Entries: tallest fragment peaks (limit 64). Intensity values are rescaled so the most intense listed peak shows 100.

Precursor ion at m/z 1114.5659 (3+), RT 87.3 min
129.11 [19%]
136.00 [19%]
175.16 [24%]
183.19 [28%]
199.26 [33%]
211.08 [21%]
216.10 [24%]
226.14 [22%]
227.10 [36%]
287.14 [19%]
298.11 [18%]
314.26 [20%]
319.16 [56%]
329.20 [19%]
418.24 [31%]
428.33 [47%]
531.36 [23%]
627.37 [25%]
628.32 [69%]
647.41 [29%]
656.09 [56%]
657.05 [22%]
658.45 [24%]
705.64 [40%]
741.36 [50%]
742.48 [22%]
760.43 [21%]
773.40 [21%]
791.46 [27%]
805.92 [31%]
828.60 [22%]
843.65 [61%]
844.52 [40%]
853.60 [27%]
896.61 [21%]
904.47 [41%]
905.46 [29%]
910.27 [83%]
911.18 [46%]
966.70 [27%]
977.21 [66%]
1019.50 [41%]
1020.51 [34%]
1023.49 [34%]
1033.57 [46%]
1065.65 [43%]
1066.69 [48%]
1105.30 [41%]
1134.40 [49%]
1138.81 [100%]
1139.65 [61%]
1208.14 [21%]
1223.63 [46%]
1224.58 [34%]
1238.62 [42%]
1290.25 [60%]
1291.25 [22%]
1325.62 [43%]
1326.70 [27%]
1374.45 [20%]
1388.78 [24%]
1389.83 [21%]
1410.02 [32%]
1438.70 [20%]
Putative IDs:
1. LLSPIASNRLPPEPGLPDSYGFDYPTDVGPR at M+1 (moderate, 70%)
2. LLSPIASN[Deamidated]RLPPEPGLPDSYGFDYPTDVGPR (very low, 10%)
Neutral mass: 3340.676 Da (M+1 peak)
Ions assigned for the first candidate:
imm(Y): 136.00
y1: 175.16
a2: 199.26
b2: 227.10
b3: 314.26
y3: 329.20
y4: 428.33
y6-NH3: 627.37
y7: 741.36
y7 isotope: 742.48
b16++: 828.60
y15++: 843.65
y8: 904.47
y8 isotope: 905.46
y18++: 977.21
y9: 1019.50
b10: 1065.65
y21++: 1138.81
y11: 1223.63
y11 isotope: 1224.58
b13: 1388.78
b13 isotope: 1389.83

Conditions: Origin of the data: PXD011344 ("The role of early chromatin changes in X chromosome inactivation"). Species of origin: Mus musculus. Experimental condition: strain: TX1072 female embryonic stem cell line or derived clone; material: embryonic stem cell nuclear extract; extract: anti-FLAG immunoprecipitation, on-bead digest. The proteins underwent trypsin digestion. The instrument in this experiment was Orbitrap Fusion; ions were fragmented by HCD. Fragments were measured at unit resolution, so match them within 0.5 m/z.